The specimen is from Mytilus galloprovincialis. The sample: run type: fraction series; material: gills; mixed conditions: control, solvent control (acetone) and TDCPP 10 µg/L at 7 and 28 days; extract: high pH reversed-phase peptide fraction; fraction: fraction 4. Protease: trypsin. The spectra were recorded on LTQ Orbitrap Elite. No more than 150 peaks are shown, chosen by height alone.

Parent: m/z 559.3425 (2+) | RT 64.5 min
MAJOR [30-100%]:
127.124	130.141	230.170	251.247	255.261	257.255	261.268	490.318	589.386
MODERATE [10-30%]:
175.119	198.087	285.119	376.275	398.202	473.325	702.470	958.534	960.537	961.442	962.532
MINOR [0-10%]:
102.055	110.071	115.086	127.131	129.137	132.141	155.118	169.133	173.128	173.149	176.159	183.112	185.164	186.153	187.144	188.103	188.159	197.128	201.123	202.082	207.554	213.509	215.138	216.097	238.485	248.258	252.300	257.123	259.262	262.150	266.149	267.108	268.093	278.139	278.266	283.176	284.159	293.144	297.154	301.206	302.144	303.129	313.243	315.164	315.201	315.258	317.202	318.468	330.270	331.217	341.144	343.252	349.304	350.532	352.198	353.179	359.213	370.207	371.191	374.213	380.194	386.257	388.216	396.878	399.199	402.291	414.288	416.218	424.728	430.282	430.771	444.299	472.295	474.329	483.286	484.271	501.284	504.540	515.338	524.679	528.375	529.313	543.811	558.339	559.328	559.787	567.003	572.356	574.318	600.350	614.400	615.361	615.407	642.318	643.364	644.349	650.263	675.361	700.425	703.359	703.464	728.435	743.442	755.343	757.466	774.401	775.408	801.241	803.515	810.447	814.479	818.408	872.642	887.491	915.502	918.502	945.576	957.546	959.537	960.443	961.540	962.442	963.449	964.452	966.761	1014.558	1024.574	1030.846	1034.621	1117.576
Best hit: LSNTIVNK[TMT6plex] 99%
Modified residues: a TMT 6/10/11-plex tag on K8 | Precursor mass error: -0.1 ppm | Bond coverage: 6 of 7 | Neutral mass: 1116.670 Da | Residues the ladder does not order: L1-S2
Peaks accounted for: 376.275: y1+, 490.318: y2+, 589.386: y3+, 702.470: y4+, 803.515: y5+, 201.123: b2+, 315.164: b3+, 572.356: y3-NH3+, 183.112: b2-H2O+, 297.154: b3-H2O+, 398.202: b4-H2O+, 173.128: a2+, 285.119: internal SNT-H2O, 303.129: internal SNT, 230.170: whole tag, 127.124: tag reporter, 127.131: tag reporter, 129.137: tag reporter, 130.141: tag reporter